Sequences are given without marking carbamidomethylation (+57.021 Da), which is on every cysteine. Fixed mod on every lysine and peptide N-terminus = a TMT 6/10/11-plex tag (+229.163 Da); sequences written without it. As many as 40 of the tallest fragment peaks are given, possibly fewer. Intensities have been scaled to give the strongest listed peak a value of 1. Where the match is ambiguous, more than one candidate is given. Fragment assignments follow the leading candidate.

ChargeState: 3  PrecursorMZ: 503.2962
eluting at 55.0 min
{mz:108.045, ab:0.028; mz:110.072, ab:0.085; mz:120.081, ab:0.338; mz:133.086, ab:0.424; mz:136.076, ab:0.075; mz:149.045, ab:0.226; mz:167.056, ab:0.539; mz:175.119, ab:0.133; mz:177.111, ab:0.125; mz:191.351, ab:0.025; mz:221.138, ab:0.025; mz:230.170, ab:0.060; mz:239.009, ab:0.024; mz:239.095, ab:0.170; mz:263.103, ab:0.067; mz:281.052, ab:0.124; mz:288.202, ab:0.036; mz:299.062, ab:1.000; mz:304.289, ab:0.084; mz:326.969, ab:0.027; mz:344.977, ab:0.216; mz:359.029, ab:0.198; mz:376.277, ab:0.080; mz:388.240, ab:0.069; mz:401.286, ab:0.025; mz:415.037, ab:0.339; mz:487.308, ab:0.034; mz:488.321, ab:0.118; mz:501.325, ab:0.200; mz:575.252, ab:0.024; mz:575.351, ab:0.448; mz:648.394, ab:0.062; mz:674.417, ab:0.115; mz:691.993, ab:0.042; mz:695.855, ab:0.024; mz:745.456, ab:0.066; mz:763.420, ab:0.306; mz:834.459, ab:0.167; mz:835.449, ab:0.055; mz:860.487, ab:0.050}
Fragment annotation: 175.119 y1 +R, 288.202 y2 +I, 401.286 y3 +L, 488.321 y4 +S, 575.351 y5 +S, 674.417 y6 +V, 745.456 y7 +A, 860.487 y8 +D, 388.240 b2 +AS, 501.325 b3 +L, 648.394 b4 +F, 763.420 b5 +D, 834.459 b6 +A, 120.081 Imm-F, 230.170 intact tag
Top hit: ASLFDAVSSLIR
Confidence in the match: high, 99%
Precursor mass error: +3.9 ppm
Bond coverage: 10 of 11
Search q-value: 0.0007
Protein match: 5'-AMP-activated protein kinase subunit gamma-1 (Prkag1, P80385)
Protein positions: 135-146
Observed mass: 1506.867 Da
Cleavage: one end was not made by the enzyme

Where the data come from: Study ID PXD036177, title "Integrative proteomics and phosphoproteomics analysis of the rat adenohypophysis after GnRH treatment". Organism of origin: Rattus norvegicus. Recorded for this sample: material: adenohypophysis; multiplexed conditions: negative control and GnRH (gonadorelin) treated. Proteins were cut into peptides with trypsin. The mass spectrometer used was Q Exactive HF, with HCD as the fragmentation method.